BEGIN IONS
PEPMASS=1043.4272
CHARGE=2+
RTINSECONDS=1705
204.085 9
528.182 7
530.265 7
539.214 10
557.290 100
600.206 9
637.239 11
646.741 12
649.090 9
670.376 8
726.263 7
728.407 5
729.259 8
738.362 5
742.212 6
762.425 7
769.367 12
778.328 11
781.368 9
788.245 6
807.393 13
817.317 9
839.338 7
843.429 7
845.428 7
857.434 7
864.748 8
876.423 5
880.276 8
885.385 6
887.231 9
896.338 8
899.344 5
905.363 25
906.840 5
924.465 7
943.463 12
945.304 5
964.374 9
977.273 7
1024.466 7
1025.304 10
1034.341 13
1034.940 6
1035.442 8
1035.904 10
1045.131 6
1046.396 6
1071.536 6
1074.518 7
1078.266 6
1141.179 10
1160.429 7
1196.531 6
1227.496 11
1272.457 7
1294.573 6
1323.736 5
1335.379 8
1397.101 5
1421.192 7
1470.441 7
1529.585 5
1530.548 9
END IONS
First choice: YIC(cam)EC(cam)EC(cam)QSEGIPESPK (confidence 0.70)
Precursor neutral mass: 2084.840 Da
What each peak is: 557.290 = y5+ | 905.363 = y15++ | 943.463 = y9+ | 896.338 = y15-H2O++ | 670.376 = y6+ | 726.263 = b5+ | 1071.536 = y10+ | 1529.585 = b12+

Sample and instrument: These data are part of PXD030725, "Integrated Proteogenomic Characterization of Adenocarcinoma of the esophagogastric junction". In terms of species, the sample is from Homo sapiens. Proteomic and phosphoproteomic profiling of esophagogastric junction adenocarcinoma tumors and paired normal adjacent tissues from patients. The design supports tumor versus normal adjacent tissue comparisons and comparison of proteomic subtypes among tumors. Tissue ground under liquid nitrogen, lysed, TCA precipitated, trypsin digested; phosphopeptides enriched by IMAC; nanoElute reversed-phase gradient, timsTOF Pro in PASEF mode. Experimental condition: material: esophagogastric junction tissue. Proteolysis was carried out with trypsin.